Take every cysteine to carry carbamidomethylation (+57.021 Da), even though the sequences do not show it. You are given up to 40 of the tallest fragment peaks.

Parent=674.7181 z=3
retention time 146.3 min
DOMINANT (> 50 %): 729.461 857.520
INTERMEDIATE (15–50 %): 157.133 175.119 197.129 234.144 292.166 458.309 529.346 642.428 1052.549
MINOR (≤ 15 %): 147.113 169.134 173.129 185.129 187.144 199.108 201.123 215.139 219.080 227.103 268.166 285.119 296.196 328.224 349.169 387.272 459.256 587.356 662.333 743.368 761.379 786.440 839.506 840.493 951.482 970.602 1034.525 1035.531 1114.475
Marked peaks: 175.119 -> y1 +R, 387.272 -> y3 +IV, 458.309 -> y4 +A, 529.346 -> y5 +A, 642.428 -> y6 +L, 729.461 -> y7 +S, 857.520 -> y8 +Q, 970.602 -> y9 +I, 292.166 -> b2 +YK, 587.356 -> b5 +PVV, 1052.549 -> b9, 839.506 -> y8-H2O, 840.493 -> y8-NH3, 1034.525 -> b9-H2O, 157.133 -> LA-CO internal, 169.134 -> PV-CO internal, 173.129 -> SL-CO internal, 185.129 -> LA internal, 187.144 -> TI-CO internal, 197.129 -> PV internal, 201.123 -> SL internal, 215.139 -> TI internal, 296.196 -> PVV internal, 1035.531 -> b9-H2O isotope
Top hit: YKPVVYSNTIQSLAAIVR
Match confidence: confident
Alternatives: none close
Modified residues: none; Explained intensity: 80%; Cleavages seen: 10 of 17; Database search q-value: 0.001; From protein: Guanine nucleotide-binding protein G(o) subunit alpha (Gnao1, P18872); Residues: 69-86; Observed mass: 2021.132 Da

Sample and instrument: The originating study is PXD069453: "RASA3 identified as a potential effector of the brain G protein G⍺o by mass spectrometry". The sample was prepared from Mus musculus. Sample details: material: whole brain lysate immunoprecipitate; treatment: anti-Gαo IP, GTPγS; dose: 100 µM nucleotide; extract: gel plug in-gel tryptic digest. Digest: trypsin. MS/MS acquired on Q Exactive Plus.